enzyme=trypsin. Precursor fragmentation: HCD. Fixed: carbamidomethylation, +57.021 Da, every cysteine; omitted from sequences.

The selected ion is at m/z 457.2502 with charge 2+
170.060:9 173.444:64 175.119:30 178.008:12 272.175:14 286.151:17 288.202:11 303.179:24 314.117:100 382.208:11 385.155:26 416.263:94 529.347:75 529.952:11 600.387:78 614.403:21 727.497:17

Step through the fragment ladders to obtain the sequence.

Precursor m/z = 457.2502, charge = 2+, neutral mass = 912.486 Da.

y ladder from the C-terminus, baseline water + proton = 19.018:
y1 175.119: +156.101 = R
y2 303.179: +128.060 = Q
y3 416.263: +113.084 = L/I
y4 529.347: +113.084 = L/I
y5 600.387: +71.040 = A
Remainder from the last y ion to MH+: 313.11 = a gap of unknown composition

b ladder from the N-terminus, baseline proton = 1.007:
b(n) 314.117: +313.110 = a gap of unknown composition
b(n) 385.155: +71.038 = A

Result: <313.110>ALLQR, incomplete where a mass is shown. Read L as L or I.

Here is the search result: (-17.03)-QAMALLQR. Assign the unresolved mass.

(-17.03)-QAM accounts for the 313.110 gap (calc. 313.110).
Whole peptide: calculated 912.485 Da, measured 912.486.

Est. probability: 99%
Ions assigned: 314.117 = b3, 416.263 = y3, 600.387 = y5, 529.347 = y4, 175.119 = y1, 385.155 = b4, 303.179 = y2, 286.151 = y2-NH3